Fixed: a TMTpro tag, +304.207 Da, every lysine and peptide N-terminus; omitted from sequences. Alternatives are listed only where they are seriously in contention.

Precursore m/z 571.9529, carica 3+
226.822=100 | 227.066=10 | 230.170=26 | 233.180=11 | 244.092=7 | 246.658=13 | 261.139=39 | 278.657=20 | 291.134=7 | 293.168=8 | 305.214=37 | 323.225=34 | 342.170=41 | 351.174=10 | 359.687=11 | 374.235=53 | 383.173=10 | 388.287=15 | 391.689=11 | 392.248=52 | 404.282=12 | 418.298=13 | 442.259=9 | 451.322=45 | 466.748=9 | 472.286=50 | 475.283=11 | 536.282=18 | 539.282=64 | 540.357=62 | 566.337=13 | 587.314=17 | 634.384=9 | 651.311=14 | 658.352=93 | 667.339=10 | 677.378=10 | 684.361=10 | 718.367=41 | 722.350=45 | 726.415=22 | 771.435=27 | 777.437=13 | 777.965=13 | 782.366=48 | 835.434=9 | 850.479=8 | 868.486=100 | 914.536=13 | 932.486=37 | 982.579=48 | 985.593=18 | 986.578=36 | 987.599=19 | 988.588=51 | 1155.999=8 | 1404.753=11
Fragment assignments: y4+ at 536.282, y5+ at 651.311, y6+ at 722.350, y7+ at 835.434, y8+ at 932.486, y8++ at 466.748, b1+ at 392.248, b2+ at 539.282, b3+ at 667.339, b4+ at 782.366, y4-CH4SO+ at 472.286, y5-CH4SO+ at 587.314, y6-CH4SO+ at 658.352, y7-CH4SO+ at 771.435, y8-CH4SO+ at 868.486, b2-CH4SO+ at 475.283, b4-CH4SO+ at 718.367, tag ion at 305.214
Best candidate: SM(ox)QDPIADM(ox)LTR [near certain, 99%]
PTMs: oxidation on M2 and oxidation on M9; Theoretical neutral mass: 1712.8398 Da; Bond coverage: 8 of 11

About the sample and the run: The proteins had been digested by trypsin. Acquisition was done on Orbitrap Fusion Lumos.